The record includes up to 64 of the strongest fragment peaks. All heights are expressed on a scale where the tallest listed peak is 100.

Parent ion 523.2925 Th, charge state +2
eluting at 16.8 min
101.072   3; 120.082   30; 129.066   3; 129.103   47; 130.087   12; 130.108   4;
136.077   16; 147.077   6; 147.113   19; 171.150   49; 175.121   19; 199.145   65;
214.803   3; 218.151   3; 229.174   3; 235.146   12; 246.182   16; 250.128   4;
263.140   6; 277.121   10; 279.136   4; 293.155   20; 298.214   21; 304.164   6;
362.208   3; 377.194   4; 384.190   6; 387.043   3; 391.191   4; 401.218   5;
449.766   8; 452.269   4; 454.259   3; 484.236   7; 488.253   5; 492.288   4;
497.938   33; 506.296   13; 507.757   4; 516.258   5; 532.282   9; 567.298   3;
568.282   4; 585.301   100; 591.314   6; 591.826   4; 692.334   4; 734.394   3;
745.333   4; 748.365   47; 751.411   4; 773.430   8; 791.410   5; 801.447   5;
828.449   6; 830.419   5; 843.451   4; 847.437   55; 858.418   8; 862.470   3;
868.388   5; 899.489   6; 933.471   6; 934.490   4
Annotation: 136.077: imm Y, 171.150: a2, 175.121: y1, 199.145: b2, 235.146: internal-VY-CO, 263.140: internal-VY, 293.155: y5²⁺, 298.214: b3, 304.164: y2, 362.208: internal-VVY, 384.190: y3-NH3, 401.218: y3, 488.253: y4, 567.298: y5-H2O, 568.282: y5-NH3, 585.301: y5, 748.365: y6, 830.419: y7-NH3, 847.437: y7
ID: VVVYPSPER
Certainty: 99%
Modifications: none | Molecular formula: C48H76N12O14 | Theoretical neutral mass: 1044.5604 Da | Error: +9.6 ppm | Share of listed intensity explained: 56% | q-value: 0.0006

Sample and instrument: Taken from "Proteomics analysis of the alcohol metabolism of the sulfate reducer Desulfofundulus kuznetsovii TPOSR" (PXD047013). The sample derives from Desulfofundulus sp. TPOSR. Recorded for this sample: strain: TPOSR (DSM 110707); genome: GCF_011393055.1; material: cells; treatment: lactate (20 mM) as electron donor; time: mid-exponential phase. The protease here was trypsin. Data were collected with HCD fragmentation on Orbitrap Exploris 480.